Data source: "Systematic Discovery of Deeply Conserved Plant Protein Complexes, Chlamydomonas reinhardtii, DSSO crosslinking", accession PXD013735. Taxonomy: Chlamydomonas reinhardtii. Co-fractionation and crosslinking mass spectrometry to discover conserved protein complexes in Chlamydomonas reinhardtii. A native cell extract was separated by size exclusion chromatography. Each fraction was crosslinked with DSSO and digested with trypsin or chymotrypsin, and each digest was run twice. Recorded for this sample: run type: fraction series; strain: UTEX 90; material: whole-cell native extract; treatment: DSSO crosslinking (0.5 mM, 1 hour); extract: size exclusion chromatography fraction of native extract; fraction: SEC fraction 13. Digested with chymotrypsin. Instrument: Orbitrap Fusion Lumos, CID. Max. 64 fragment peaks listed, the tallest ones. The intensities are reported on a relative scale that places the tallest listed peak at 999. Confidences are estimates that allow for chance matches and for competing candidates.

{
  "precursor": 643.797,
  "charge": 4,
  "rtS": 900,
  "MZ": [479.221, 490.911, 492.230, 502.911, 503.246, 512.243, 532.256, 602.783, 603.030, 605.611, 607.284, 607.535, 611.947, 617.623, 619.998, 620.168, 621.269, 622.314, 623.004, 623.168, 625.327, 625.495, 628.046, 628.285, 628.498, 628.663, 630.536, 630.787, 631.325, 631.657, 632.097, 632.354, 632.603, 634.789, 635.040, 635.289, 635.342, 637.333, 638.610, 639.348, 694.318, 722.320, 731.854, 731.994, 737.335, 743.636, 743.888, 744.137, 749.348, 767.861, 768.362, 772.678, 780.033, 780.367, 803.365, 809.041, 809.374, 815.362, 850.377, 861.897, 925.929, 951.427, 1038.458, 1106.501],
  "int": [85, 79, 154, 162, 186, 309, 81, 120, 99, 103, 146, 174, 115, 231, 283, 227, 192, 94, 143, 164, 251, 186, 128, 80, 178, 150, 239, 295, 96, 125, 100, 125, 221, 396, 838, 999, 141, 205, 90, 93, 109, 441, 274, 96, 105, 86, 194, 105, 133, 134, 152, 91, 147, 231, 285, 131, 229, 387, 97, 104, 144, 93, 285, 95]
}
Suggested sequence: KEGSRDSADKDM[Oxidation]VVSTQTEEKSE (confidence 99%)
Mods: oxidation on M12
Chemical formula: C101H170N30O46S
Calculated mass: 2571.1606 Da
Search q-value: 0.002
Source protein: Uncharacterized protein (CHLRE_07g352850v5, A8IUC3)
Position in protein: 76-98
Organism: Chlamydomonas reinhardtii
Observed mass: 2571.159 Da
Order not fixed by the main ion series: E2-V13
Peak labels: 479.221 [b13+++] | 492.230 [y4+] | 512.243 [b14+++] | 617.623 [b17+++] | 621.269 [y5+] | 694.318 [b19+++] | 722.320 [y6+] | 737.335 [b20+++] | 767.861 [b14++] | 768.362 [b14++ iso1] | 780.033 [b21+++] | 780.367 [b21+++ iso1] | 809.041 [b22+++] | 809.374 [b22+++ iso1] | 815.362 [y22+++] | 850.377 [y7+] | 861.897 [b16++] | 925.929 [b17++] | 951.427 [y8+] | 1038.458 [y9+]